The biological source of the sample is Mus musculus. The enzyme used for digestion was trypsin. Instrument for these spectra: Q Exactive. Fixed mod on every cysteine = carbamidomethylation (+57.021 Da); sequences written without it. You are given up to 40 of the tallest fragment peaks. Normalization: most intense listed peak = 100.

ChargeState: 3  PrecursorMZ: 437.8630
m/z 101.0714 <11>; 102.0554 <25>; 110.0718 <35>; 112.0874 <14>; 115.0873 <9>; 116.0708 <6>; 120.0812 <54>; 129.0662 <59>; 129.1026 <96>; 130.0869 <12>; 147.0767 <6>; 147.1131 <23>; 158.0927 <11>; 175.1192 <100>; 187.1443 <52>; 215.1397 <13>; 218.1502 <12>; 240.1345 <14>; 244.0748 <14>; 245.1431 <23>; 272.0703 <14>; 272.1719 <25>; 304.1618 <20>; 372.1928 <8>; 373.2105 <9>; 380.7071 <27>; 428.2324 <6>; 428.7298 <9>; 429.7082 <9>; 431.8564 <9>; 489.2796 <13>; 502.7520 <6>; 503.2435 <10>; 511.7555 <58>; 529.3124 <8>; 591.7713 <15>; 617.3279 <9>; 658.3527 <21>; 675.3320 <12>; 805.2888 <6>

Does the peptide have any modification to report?
No, nothing to report.

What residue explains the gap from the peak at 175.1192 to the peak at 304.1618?
Gap: 129.0426 | Match: glutamate (E) | Residue mass: 129.0426

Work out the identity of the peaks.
[(175.1192, "y1 +R"), (304.1618, "y2 +E"), (489.2796, "y4 +GK"), (245.1431, "y4(2+)"), (380.7071, "y6(2+) +RD"), (511.7555, "y8(2+) +FD"), (591.7713, "y9(2+) +C"), (158.0927, "y1-17"), (372.1928, "y6-17(2+)"), (429.7082, "y7-17(2+)"), (502.7520, "y8-18(2+)"), (503.2435, "y8-17(2+)"), (272.0703, "b2-18"), (805.2888, "b6-18"), (102.0554, "a1"), (431.8564, "p-18(3+)"), (112.0874, "Imm-R-17"), (120.0812, "Imm-F")]

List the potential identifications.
{"ECFDRDGKER": 0.99}